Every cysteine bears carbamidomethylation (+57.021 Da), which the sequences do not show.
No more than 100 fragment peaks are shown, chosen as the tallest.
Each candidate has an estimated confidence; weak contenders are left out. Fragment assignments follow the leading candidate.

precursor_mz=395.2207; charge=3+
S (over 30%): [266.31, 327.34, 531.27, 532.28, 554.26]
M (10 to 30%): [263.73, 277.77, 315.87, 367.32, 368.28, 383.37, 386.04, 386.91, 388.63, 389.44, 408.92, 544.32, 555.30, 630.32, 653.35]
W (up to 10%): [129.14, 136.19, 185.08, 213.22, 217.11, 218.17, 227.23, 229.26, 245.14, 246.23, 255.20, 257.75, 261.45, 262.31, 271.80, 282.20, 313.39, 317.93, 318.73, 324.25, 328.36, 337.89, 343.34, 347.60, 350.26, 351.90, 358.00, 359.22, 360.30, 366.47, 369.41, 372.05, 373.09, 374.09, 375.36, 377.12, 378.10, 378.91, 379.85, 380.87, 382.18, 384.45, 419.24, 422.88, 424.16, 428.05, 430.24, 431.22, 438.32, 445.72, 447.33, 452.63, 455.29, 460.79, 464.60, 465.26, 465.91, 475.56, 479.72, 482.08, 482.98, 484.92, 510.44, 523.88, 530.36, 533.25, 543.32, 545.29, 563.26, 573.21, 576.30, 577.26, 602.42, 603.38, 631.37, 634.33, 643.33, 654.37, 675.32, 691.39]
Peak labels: 255.20 (y2+ +VH) | 368.28 (y3+ +I) | 531.27 (y4+ +Y) | 266.31 (y4++) | 630.32 (y5+ +V) | 315.87 (y5++) | 455.29 (b4+) | 554.26 (b5+ +V) | 277.77 (b5++) | 653.35 (b6+ +V) | 327.34 (b6++) | 408.92 (b7++ +Y) | 369.41 (y3+ 13C) | 532.28 (y4+ 13C) | 555.30 (b5+ 13C) | 631.37 (y5+ 13C) | 654.37 (b6+ 13C)
Assignment: KPNDVVYIVH
Est. probability: 0.99
Modified residues: none | Molecular formula: C55H86N14O15 | Calculated monoisotopic mass: 1182.6397 Da | Error: +0.5 ppm | Intensity explained: 51% | Bonds covered: 5 of 9 | Observed mass: 1182.640 Da | Stretches of unproven order: K1-D4, V9-H10

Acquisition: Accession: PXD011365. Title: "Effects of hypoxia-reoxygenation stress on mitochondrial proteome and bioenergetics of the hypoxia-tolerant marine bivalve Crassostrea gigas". The sample derives from Magallana gigas. The enzyme used for digestion was trypsin. Fragmentation | CID. Fragment masses are of low resolution, good to about 0.5 m/z.